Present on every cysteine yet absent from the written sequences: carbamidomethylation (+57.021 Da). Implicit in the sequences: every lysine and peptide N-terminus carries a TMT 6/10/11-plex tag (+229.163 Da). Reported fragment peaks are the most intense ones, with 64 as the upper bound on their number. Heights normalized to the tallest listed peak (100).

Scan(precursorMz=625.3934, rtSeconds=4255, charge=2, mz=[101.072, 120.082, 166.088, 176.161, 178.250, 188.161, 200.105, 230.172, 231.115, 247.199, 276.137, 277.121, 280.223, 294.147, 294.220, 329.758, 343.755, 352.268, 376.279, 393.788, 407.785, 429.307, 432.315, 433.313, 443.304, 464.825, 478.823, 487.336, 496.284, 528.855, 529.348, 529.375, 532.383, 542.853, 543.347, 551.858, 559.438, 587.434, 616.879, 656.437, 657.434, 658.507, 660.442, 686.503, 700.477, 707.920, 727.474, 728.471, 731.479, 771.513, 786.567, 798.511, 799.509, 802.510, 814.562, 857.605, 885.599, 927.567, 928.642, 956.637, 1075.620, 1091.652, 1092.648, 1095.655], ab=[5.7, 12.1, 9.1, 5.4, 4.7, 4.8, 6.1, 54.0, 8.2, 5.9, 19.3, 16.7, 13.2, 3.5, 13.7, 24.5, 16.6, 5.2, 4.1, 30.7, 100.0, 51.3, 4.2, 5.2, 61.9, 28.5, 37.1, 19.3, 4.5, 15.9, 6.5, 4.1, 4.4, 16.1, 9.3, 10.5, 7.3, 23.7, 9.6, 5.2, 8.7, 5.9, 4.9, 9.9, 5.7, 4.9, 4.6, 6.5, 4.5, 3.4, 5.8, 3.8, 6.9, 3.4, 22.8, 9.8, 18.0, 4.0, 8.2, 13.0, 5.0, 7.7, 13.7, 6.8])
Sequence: KVQAAQF
Confidence: confident, 99%
Modifications: only the fixed ones | Formula: C52[13C]8H98N12[15N]2O14 | Calculated monoisotopic mass: 1248.7596 Da | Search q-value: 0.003 | Protein: Alkyl hydroperoxide reductase C (Dhaf_0476, B8FTZ4) | Residues: 151-157 | Protein's organism: Desulfitobacterium hafniense
Identified fragments:
ion	m/z
b4^2	443.304
tag ion	230.172
b5^2	478.823
b1	587.434
b3	814.562
y2-H2O	276.137
b4	885.599
y2-NH3	277.121
b6^2	542.853
b5	956.637
immonium F	120.082
b2	686.503
a4	857.605
precursor-NH3^2	616.879
y1	166.088
a5	928.642
a1	559.438
a2	658.507
a3	786.567
immonium Q	101.072
y2	294.147

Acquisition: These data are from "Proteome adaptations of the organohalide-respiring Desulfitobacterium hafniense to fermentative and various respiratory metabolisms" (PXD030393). Sample from Desulfitobacterium hafniense DCB-2. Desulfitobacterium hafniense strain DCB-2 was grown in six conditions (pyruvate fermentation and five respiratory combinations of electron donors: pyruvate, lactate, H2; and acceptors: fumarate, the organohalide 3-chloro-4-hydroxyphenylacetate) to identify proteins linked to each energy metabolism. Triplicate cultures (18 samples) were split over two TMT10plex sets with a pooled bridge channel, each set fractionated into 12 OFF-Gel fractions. The digestion used trypsin. Tandem mass spectra were obtained on Orbitrap Fusion Lumos by means of HCD fragmentation.